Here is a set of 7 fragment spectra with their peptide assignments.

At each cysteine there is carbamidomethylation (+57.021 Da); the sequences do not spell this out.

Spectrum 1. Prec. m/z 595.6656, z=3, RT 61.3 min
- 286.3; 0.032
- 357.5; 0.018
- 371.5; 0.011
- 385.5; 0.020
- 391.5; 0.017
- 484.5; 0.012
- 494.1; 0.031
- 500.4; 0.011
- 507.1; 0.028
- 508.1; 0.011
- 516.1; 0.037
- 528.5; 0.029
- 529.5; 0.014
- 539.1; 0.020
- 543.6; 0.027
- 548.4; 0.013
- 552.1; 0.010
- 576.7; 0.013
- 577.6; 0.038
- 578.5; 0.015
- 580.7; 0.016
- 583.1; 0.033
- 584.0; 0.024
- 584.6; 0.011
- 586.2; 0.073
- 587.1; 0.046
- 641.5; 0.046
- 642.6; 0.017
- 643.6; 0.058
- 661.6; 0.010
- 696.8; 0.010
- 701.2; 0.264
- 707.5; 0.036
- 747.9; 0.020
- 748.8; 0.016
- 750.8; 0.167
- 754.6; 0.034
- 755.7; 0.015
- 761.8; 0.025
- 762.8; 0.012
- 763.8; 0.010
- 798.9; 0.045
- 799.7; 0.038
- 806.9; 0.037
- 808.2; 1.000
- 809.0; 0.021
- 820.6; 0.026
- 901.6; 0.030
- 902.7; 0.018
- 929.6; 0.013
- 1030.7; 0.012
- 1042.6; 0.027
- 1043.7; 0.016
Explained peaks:
543.6 y(9) 2+
643.6 y(11) 2+
701.2 y(12) 2+
750.8 y(13) 2+
808.2 y(14) 2+
286.3 b(3)
Top candidate: GLDVDSLVIEHIQVNK[+6.0201] 99%

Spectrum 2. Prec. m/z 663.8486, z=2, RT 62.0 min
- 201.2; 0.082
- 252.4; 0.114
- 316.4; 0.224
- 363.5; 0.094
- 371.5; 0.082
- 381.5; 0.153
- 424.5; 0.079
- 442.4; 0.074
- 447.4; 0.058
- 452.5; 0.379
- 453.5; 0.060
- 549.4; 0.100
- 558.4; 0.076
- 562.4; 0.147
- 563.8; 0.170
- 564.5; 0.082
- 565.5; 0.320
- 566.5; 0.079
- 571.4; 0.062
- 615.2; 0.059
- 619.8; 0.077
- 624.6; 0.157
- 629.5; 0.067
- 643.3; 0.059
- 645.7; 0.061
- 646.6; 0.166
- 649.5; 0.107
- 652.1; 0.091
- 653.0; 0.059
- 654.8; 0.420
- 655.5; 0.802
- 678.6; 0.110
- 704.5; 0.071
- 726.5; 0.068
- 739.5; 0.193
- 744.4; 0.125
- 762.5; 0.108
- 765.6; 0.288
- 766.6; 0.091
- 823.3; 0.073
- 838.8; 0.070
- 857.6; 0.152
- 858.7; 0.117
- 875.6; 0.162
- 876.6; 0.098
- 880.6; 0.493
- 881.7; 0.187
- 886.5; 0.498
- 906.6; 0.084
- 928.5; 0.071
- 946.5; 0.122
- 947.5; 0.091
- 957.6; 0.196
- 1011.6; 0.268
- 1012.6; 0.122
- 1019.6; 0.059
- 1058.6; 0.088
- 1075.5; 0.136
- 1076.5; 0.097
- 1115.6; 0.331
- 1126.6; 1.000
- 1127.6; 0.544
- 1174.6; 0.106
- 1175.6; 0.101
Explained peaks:
252.4 y(2)
381.5 y(3)
452.5 y(4)
565.5 y(5)
678.6 y(6)
765.6 y(7)
880.6 y(8)
1011.6 y(9)
1126.6 y(10)
201.2 b(2)
316.4 b(3)
447.4 b(4)
562.4 b(5)
762.5 b(7)
875.6 b(8)
946.5 b(9)
1174.6 b(11)
744.4 b(7)-H2O
928.5 b(9)-H2O
654.8 precursor-H2O 2+
453.5 y(4) isotope
566.5 y(5) isotope
766.6 y(7) isotope
876.6 b(8) isotope
881.7 y(8) isotope
947.5 b(9) isotope
1012.6 y(9) isotope
1127.6 y(10) isotope
Top candidate: SLDMDSIIAEVK[+6.0201] 99%

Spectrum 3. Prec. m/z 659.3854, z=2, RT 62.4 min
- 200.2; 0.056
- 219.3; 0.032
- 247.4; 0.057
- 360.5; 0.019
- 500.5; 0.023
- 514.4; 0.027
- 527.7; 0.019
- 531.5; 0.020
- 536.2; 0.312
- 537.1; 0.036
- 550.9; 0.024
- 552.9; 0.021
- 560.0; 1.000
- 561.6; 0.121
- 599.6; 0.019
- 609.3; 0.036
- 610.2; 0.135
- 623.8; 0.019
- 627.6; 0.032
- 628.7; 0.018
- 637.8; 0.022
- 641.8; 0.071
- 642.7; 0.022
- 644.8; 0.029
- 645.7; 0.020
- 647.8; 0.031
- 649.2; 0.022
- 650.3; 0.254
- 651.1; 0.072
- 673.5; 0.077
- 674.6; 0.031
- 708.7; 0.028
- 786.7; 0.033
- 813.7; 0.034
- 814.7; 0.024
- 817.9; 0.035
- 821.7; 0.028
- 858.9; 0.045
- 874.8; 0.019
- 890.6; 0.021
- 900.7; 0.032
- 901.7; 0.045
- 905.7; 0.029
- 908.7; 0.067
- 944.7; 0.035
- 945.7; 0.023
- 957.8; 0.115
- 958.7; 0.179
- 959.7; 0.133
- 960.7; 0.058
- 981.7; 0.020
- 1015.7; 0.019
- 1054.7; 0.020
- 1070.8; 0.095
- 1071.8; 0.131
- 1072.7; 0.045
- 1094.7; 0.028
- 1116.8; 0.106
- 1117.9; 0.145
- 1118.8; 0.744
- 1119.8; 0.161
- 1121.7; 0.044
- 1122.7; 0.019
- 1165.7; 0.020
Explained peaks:
708.7 y(6)
821.7 y(7)
908.7 y(8)
1118.8 y(10)
560.0 y(10) 2+
200.2 b(2)
610.2 b(6)
981.7 b(9)
1094.7 b(10)
1165.7 b(11)
561.6 y(5)-H2O
890.6 y(8)-H2O
650.3 precursor-H2O 2+
1119.8 y(10) isotope
Top candidate: AQPLSLEELLAK[+6.0201] 90%

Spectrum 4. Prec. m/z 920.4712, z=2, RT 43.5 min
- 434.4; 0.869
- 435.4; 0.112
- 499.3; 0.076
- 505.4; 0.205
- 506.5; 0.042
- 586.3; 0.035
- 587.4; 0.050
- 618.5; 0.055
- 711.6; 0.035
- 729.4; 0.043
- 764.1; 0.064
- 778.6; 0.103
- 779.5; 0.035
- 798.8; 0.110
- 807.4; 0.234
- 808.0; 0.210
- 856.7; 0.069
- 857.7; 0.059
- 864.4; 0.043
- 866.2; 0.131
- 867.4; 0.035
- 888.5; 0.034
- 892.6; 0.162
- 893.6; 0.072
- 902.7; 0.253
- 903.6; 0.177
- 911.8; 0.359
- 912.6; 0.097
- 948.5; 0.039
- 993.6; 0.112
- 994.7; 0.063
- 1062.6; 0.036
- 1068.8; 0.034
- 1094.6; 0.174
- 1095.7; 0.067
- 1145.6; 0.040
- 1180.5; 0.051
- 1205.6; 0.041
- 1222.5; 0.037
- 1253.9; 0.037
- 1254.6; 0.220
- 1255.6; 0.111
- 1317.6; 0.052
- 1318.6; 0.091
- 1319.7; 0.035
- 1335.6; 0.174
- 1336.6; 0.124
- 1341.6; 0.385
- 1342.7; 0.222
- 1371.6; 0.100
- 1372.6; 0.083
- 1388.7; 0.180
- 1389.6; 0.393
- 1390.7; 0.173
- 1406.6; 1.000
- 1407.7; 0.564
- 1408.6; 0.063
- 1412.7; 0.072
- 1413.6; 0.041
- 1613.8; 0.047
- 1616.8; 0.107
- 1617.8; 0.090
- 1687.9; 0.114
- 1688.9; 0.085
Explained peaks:
434.4 y(4)
505.4 y(5)
618.5 y(6)
778.6 y(7)
892.6 y(8)
993.6 y(9)
1094.6 y(10)
1254.6 y(11)
1341.6 y(12)
1412.7 y(13)
764.1 y(14) 2+
1613.8 y(15)
807.4 y(15) 2+
499.3 b(5)
586.3 b(6)
948.5 b(9)
1062.6 b(10)
1222.5 b(11)
1335.6 b(12)
1406.6 b(13)
1616.8 b(15)
1687.9 b(16)
729.4 b(7)-NH3
1205.6 b(11)-NH3
1317.6 b(12)-H2O
1318.6 b(12)-NH3
1388.7 b(13)-H2O
1389.6 b(13)-NH3
911.8 precursor-H2O 2+
435.4 y(4) isotope
506.5 y(5) isotope
779.5 y(7) isotope
893.6 y(8) isotope
994.7 y(9) isotope
1095.7 y(10) isotope
1255.6 y(11) isotope
1319.7 b(12)-NH3 isotope
1336.6 b(12) isotope
1342.7 y(12) isotope
1390.7 b(13)-NH3 isotope
1407.7 b(13) isotope
1413.6 y(13) isotope
1617.8 b(15) isotope
1688.9 b(16) isotope
Top candidate: IISNASCTTNCLAPLAK[+6.0201] 99%

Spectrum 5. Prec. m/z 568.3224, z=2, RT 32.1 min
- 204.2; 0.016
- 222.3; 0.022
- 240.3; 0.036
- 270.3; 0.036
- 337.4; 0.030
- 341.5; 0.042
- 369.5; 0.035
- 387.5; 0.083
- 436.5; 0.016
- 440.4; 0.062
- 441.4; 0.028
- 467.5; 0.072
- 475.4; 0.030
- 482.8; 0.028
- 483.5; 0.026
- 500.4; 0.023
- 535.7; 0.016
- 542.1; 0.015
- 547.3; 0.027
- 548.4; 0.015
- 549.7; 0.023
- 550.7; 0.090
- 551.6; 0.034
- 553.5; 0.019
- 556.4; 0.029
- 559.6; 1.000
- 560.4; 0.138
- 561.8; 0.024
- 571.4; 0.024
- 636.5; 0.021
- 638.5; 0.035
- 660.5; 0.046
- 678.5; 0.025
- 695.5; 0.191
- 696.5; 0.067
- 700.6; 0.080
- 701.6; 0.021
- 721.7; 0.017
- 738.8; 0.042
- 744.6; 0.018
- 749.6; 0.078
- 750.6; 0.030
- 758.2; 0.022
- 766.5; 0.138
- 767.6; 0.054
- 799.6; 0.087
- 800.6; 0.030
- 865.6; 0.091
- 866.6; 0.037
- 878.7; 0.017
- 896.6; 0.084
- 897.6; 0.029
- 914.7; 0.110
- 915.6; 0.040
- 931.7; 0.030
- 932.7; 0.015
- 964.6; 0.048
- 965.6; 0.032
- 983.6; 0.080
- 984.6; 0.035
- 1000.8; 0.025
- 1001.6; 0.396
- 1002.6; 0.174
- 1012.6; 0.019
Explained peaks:
240.3 y(2)
387.5 y(3)
500.4 y(4)
571.4 y(5)
700.6 y(6)
799.6 y(7)
914.7 y(8)
1001.6 y(9)
337.4 b(3)
636.5 b(6)
749.6 b(7)
896.6 b(8)
983.6 b(9)
483.5 y(4)-NH3
553.5 y(5)-H2O
559.6 precursor-H2O 2+
701.6 y(6) isotope
750.6 b(7) isotope
800.6 y(7) isotope
915.6 y(8) isotope
1002.6 y(9) isotope
Top candidate: K[+6.0201]SDVEAIFSK[+6.0201] 99%

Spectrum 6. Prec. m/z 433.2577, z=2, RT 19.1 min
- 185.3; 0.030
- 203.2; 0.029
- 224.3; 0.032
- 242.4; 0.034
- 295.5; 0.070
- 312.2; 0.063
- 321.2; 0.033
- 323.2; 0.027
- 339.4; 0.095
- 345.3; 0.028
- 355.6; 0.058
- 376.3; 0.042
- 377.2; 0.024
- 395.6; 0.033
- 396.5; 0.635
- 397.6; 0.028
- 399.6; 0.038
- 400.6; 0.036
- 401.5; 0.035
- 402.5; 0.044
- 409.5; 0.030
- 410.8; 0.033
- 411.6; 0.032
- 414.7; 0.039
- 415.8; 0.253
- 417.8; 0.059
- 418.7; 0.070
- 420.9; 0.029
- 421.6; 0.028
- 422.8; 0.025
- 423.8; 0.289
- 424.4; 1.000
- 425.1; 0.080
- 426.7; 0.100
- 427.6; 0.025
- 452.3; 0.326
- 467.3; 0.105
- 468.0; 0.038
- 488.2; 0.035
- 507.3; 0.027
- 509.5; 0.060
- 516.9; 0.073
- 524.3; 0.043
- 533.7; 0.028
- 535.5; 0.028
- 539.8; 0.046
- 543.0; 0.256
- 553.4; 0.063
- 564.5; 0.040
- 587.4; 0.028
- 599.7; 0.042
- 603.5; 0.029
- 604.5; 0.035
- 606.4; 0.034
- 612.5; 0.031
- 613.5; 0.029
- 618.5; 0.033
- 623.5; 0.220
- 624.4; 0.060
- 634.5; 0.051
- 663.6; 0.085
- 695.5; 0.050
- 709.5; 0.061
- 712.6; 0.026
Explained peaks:
224.3 y(2)
295.5 y(3)
396.5 y(4)
509.5 y(5)
623.5 y(6)
339.4 b(3)-H2O
452.3 b(4)-H2O
695.5 b(7)-H2O
424.4 precursor-H2O 2+
397.6 y(4) isotope
Top candidate: ELNITAAK[+6.0201] 99%

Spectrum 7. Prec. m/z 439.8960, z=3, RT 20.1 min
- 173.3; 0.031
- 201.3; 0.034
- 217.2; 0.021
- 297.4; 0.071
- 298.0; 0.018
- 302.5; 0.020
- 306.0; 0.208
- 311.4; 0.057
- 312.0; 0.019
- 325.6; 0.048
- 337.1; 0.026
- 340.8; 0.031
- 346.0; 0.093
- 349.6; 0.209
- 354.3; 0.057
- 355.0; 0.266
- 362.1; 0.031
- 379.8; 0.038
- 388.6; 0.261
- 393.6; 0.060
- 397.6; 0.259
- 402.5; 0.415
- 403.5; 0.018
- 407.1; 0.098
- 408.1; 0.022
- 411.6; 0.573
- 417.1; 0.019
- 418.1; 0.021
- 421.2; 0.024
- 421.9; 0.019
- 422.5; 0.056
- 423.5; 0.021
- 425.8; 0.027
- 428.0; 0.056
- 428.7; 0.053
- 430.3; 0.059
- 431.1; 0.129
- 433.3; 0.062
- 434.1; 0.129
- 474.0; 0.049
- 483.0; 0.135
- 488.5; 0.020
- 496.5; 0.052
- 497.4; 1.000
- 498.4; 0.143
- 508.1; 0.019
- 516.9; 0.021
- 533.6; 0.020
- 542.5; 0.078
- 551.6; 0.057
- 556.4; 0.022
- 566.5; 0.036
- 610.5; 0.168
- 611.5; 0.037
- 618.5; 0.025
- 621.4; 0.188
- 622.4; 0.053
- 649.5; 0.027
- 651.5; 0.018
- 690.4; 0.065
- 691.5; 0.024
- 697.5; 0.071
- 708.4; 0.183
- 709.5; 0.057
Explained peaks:
497.4 y(5)
610.5 y(6)
306.0 y(6) 2+
697.5 y(7)
349.6 y(7) 2+
483.0 y(10) 2+
217.2 b(2)
354.3 b(3)
621.4 b(6)
708.4 b(7)
355.0 b(7) 2+
411.6 b(8) 2+
433.3 b(4)-H2O
690.4 b(7)-H2O
346.0 b(7)-H2O 2+
402.5 b(8)-H2O 2+
498.4 y(5) isotope
611.5 y(6) isotope
622.4 b(6) isotope
691.5 b(7)-H2O isotope
709.5 b(7) isotope
Top candidate: SEHPGLSIGDTAK[+6.0201] 99%

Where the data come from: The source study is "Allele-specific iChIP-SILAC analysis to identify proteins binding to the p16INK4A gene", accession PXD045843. Species: Homo sapiens. Insertional ChIP (iChIP) was used to identify proteins binding to the p16INK4A gene in the human colon cancer cell line HCT116. A LexA-binding element was knocked into the p16INK4A promoter, a 3xFLAG-tagged LexA DNA-binding domain was expressed, and heavy and light SILAC-labelled cells were mixed, immunoprecipitated with anti-FLAG and analysed by LC-MS/MS. Recorded for this sample: strain: HCT116; material: cells; treatment: anti-FLAG immunoprecipitation (iChIP of p16INK4A locus). The protease here was trypsin. Instrument: LTQ Orbitrap Velos; fragmentation: CID. Low-resolution MS/MS; allow 0.5 m/z on fragment masses.